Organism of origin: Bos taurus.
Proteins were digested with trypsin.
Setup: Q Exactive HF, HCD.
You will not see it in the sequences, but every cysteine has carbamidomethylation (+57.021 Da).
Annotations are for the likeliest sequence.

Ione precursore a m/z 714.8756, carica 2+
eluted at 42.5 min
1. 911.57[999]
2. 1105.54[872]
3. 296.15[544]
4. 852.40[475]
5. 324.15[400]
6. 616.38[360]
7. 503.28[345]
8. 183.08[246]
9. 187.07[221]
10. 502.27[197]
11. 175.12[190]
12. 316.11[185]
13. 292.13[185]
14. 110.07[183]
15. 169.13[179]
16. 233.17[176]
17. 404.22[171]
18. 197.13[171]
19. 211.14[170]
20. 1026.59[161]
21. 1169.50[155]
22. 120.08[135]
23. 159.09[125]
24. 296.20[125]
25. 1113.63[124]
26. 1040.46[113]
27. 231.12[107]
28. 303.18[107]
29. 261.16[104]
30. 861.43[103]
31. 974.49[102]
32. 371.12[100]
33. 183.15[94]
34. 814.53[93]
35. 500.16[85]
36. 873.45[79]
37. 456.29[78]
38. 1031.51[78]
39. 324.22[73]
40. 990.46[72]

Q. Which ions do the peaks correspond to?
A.
| m/z | ion |
|---|---|
| 175.12 | y1 +R |
| 404.22 | y4 +SAA |
| 616.38 | y6 +IV |
| 911.57 | y9 +PVV |
| 456.29 | y9^2+ |
| 1026.59 | y10 +D |
| 1113.63 | y11 +S |
| 316.11 | b3 +[Acetyl]-SAD |
| 183.08 | b2-H2O |
| 500.16 | b5-H2O |
| 296.20 | internal-PVV |

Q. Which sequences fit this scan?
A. [Acetyl]-SADSDPVVIVSAAR
P(correct): 0.90

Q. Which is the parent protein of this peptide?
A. Acetyl-CoA acetyltransferase 2 (ACAT2, Q17QI3), residues 2 to 15.